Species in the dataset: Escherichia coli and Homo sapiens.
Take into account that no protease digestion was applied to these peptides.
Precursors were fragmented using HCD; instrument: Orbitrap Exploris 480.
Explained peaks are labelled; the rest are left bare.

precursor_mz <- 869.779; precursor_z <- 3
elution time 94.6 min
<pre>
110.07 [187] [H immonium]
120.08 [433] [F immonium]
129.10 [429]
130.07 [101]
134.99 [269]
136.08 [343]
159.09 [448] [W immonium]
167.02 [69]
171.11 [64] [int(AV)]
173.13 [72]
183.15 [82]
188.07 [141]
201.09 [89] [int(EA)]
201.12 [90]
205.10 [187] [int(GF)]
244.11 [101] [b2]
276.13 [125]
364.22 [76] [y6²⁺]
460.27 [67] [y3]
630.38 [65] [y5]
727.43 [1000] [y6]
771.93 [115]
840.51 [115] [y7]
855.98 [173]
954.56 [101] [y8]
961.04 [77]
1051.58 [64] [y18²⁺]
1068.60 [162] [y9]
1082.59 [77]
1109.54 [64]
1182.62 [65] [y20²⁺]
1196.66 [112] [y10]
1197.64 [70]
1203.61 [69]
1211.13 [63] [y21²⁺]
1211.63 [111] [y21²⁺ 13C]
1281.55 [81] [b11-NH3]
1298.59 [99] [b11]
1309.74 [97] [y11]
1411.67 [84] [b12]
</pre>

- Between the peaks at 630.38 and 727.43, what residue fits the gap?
  Peak-to-peak difference 97.05; matches proline (P), residue mass 97.05.

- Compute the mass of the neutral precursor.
  Take the m/z, subtract 1.00728, multiply what remains by 3, and you get 2606.315 Da.

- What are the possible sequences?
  {"WGFDDEANHLLLQNNLPAVRWV": "99%"}

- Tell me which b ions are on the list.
  b2, b11 and b12.

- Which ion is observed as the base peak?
  The peak at m/z 727.43 comes from y6, that is, the last 6 residues (PAVRWV), charge 1+.

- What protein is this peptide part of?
  T-complex protein 1 subunit epsilon (CCT5, P48643, Homo sapiens), residues 304 to 325.

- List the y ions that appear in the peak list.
  y3, y5, y6, y7, y8, y9, y10, y11, y18, y20 and y21.